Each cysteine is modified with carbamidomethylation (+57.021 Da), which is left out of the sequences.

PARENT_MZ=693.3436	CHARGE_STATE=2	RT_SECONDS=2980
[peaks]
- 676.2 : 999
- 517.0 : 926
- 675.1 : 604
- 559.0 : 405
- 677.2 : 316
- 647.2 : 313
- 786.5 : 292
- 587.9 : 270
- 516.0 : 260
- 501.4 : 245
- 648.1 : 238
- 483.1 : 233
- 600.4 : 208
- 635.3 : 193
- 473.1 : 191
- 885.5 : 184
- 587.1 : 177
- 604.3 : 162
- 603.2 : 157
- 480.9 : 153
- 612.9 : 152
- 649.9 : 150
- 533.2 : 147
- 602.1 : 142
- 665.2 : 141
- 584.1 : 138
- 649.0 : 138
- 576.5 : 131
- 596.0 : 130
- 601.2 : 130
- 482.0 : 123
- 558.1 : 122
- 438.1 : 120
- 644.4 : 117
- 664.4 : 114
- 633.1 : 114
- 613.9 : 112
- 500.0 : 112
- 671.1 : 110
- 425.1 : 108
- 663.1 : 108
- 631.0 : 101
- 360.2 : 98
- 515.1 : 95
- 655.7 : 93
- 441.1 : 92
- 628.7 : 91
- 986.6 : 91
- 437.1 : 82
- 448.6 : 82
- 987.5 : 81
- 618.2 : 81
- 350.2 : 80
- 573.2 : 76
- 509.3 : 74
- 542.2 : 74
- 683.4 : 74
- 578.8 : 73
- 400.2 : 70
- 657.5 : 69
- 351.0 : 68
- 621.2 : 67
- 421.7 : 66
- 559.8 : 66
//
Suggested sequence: not identified

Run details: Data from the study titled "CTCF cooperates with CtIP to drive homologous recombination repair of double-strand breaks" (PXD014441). Taxon: Homo sapiens. Conditions of this sample: strain: HEK293T; material: cells; genotype: transient expression of SFB-tagged CTCF; treatment: untreated; dose: 0 Gy; extract: SFB tandem affinity pull-down (streptavidin, S-protein), in-gel trypsin digest. Peptides were generated by digestion with trypsin. Fragment spectra were generated by CID and measured on Orbitrap Fusion Lumos. Expect fragment mass errors of up to 0.5 m/z.